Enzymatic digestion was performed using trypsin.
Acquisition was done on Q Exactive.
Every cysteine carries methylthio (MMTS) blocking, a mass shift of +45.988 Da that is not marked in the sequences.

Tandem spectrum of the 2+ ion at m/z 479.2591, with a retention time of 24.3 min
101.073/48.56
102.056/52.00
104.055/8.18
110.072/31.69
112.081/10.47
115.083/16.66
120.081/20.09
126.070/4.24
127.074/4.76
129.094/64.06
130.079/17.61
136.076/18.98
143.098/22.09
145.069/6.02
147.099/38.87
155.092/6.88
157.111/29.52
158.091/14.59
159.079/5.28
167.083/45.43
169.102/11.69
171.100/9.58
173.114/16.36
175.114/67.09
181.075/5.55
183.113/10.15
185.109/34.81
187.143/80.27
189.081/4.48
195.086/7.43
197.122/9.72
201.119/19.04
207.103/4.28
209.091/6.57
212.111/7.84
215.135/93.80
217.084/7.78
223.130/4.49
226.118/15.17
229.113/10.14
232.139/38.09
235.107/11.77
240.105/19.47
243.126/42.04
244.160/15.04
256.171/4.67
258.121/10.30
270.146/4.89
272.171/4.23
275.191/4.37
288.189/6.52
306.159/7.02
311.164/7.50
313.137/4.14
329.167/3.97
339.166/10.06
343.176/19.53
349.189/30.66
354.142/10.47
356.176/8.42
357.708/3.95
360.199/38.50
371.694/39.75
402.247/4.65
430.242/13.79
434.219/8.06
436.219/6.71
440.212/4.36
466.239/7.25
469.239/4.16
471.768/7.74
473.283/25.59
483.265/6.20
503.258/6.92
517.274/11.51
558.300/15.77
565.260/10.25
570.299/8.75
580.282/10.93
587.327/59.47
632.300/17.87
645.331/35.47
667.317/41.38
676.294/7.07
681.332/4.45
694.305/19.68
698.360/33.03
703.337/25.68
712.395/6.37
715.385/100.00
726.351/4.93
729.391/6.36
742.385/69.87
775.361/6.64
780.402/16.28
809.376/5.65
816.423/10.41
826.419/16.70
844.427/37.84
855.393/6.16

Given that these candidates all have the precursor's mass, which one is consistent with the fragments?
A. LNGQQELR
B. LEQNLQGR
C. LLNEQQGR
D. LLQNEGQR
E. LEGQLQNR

Option B, LEQNLQGR. The b and y ions that match come to 1 for A, 6 for B, 3 for C, 2 for D and 2 for E.

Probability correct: 99%
Marked peaks: 715.385 is y6; 587.327 is y5; 102.056 is immonium E; 360.199 is y3; 232.139 is y2; 844.427 is y7; 698.360 is y6-NH3; 473.283 is y4; 343.176 is y3-NH3; 826.419 is y7-H2O; 158.091 is y1-NH3; 570.299 is y5-NH3